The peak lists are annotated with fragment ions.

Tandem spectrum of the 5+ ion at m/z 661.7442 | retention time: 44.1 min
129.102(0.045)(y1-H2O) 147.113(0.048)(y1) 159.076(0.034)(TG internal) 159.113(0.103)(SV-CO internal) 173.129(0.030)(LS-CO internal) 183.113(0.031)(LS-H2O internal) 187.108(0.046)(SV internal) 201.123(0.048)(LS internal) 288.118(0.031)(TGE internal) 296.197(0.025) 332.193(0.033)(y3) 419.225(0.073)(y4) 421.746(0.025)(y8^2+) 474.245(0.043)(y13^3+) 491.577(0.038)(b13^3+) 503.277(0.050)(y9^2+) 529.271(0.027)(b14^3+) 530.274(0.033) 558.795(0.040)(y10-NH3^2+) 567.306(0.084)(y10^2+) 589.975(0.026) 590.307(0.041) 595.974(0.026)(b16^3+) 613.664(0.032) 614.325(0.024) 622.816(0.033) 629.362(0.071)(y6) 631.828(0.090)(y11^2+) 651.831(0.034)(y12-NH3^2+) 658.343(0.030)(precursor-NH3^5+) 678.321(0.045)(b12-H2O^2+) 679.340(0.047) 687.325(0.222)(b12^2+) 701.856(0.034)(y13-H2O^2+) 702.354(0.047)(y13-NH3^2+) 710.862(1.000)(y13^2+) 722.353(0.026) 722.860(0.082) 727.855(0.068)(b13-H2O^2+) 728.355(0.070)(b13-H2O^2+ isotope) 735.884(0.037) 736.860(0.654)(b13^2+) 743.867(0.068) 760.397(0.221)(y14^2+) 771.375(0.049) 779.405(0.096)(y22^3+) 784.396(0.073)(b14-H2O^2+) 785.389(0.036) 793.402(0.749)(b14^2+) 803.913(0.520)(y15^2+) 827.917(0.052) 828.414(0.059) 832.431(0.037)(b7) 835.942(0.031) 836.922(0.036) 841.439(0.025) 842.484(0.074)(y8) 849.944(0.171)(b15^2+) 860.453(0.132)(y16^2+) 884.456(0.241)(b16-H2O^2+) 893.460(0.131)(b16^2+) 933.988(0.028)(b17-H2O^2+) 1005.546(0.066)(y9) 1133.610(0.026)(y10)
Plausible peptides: {"DGEVRFKHSSTEVLLSVTGEQYGRPISGQK": "confident, 99%"}
Elemental formula: C143H230N42O48
Precursor mass error: -0.0 ppm
Explained intensity: 88%
Measured neutral mass: 3303.685 Da
Stretches of unproven order: D1-K7, S9-E12, T18-G19, G23-R24, P25-I26, G28-Q29

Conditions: Derived from Homo sapiens. Enzyme used for proteolysis: trypsin. Spectra were acquired by HCD fragmentation.